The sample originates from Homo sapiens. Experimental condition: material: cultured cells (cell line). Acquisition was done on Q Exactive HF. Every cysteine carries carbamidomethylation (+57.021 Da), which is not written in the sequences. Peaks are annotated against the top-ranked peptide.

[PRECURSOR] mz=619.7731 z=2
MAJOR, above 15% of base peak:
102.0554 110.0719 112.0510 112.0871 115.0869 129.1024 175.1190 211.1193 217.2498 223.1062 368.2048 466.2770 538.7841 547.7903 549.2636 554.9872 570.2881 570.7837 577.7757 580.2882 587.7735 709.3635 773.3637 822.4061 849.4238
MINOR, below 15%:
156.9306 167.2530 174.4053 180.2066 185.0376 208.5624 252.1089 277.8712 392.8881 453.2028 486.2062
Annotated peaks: none
Peptide: unidentified
Measured neutral mass: 1237.532 Da